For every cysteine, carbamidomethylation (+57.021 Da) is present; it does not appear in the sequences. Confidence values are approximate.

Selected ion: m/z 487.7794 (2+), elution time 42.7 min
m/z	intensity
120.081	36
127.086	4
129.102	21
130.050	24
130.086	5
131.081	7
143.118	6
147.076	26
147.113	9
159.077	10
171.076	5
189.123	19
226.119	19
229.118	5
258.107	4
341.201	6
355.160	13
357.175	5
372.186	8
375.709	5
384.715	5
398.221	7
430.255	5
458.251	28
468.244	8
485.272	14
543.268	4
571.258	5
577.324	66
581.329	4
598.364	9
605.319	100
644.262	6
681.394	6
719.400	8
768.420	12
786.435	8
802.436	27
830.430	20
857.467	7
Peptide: KIENLTSAV
Posterior probability: 99%
Molecular formula: C42H75N11O15
Calculated mass: 973.5444 Da
Error: -0.2 ppm
Intensity explained: 15%
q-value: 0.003
Protein match: Multimerin-1 (MMRN1, Q13201)
Residues: 677-685
Protein's organism: Homo sapiens
Measured neutral mass: 973.544 Da
Peptide ends: one end was not made by the enzyme
Peak assignments:
| m/z | ion |
|---|---|
| 189.12 | y2 |
| 485.27 | b4 |
| 768.42 | b7-H2O |
| 786.44 | b7 |
| 468.24 | b4-NH3 |
| 857.47 | b8 |
| 341.20 | b6-H2O++ |
| 681.39 | b6-H2O |
| 384.72 | b7-H2O++ |
| 581.33 | b5-NH3 |

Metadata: Source species: Homo sapiens. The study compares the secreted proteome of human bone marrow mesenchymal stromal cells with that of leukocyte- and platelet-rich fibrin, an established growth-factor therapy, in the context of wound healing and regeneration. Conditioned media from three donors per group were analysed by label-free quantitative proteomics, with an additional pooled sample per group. Sample conditions: material: L-PRF conditioned medium; extract: conditioned medium, 3 kDa ultrafiltration. Proteins were subjected to digestion with trypsin. Spectra were acquired by HCD fragmentation; the instrument was LTQ Orbitrap Elite.